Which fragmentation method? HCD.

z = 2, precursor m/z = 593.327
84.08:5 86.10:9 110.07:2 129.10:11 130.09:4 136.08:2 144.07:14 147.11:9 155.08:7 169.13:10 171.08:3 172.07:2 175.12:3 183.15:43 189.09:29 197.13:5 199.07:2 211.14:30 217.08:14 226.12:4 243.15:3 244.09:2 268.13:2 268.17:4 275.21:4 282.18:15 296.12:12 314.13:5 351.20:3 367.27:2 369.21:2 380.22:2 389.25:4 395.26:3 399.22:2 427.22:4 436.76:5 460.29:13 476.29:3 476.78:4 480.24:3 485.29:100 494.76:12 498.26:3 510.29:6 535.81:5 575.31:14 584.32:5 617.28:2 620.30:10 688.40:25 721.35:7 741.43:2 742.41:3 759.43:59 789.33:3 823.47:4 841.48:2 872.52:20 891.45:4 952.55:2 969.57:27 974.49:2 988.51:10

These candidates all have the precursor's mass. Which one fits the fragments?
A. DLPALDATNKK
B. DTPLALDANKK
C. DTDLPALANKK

B.

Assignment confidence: almost certain
Peak assignments: imm K-NH3 (84.08); imm L/I (86.10); y1-H2O (129.10); y1-NH3 (130.09); y1 (147.11); internal-PL-CO (183.15); a2 (189.09); b2-H2O (199.07); internal-PL (211.14); b2 (217.08); internal-NK (243.15); y2 (275.21); internal-PLA (282.18); b3-H2O (296.12); b3 (314.13); y7++ (380.22); y3 (389.25); internal-PLAL (395.26); a4 (399.22); b4 (427.22); y8++ (436.76); y4 (460.29); y9-H2O++ (476.29); y9-NH3++ (476.78); b5-H2O (480.24); y9++ (485.29); b5 (498.26); internal-PLALD (510.29); y10++ (535.81); y5 (575.31); precursor-H2O++ (584.32); y6 (688.40); y7-H2O (741.43); y7-NH3 (742.41); y7 (759.43); y8 (872.52); y9-NH3 (952.55); y9 (969.57)